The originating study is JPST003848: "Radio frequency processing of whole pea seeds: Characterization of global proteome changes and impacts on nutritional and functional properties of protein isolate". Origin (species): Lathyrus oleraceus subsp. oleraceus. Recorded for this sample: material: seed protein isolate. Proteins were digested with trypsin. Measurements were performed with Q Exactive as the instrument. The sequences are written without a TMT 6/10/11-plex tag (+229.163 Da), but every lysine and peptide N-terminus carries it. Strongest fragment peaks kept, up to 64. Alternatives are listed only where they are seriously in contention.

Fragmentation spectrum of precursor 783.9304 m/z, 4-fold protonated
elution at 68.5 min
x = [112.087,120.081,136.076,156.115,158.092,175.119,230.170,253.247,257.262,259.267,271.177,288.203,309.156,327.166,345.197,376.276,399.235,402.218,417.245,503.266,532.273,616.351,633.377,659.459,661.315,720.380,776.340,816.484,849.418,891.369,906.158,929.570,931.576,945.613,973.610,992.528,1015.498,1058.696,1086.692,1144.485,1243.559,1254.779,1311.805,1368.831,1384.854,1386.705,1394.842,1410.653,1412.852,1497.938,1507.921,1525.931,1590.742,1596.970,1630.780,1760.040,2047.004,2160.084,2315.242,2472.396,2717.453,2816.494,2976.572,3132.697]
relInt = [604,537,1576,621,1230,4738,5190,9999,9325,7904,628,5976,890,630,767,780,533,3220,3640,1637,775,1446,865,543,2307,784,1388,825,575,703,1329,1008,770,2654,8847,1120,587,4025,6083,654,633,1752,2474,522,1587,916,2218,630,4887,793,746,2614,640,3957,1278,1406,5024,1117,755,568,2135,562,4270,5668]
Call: GDTIKLPAGTIAYLVNRDDEDELR
Est. probability: 0.99
Other candidates: none
Mods: only the fixed ones; Calculated mass: 3131.6868 Da; Precursor mass error: +1.8 ppm; Matched intensity: 67%; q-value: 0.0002; Precursor neutral mass: 3131.692 Da; Order not fixed by the main ion series: G1-D2, P7-A8, L14-R17
Peak annotations: 112.09 is imm. R-NH3 | 136.08 is imm. Y | 158.09 is y1-NH3 | 175.12 is y1 | 230.17 is whole tag | 271.18 is y2-NH3 | 288.20 is y2 | 327.17 is int. PAGT | 399.24 is y3-H2O | 402.22 is b2 | 417.25 is y3 | 503.27 is b3 | 532.27 is y4 | 616.35 is b4 | 661.32 is y5 | 776.34 is y6 | 891.37 is y7 | 906.16 is b21^3 | 945.61 is a5 | 973.61 is b5 | 1015.50 is y18-NH3^2 | 1058.70 is a6 | 1086.69 is b6 | 1144.49 is y9-NH3 | 1243.56 is y10-NH3 | 1254.78 is b8 | 1311.81 is b9 | 1384.85 is a10 | 1394.84 is b10-H2O | 1412.85 is b10 | 1497.94 is a11 | 1507.92 is b11-H2O | 1525.93 is b11 | 1590.74 is y13-NH3 | 1596.97 is b12 | 1760.04 is b13 | 2047.00 is y18 | 2160.08 is y19 | 2472.40 is b19 | 3132.70 is p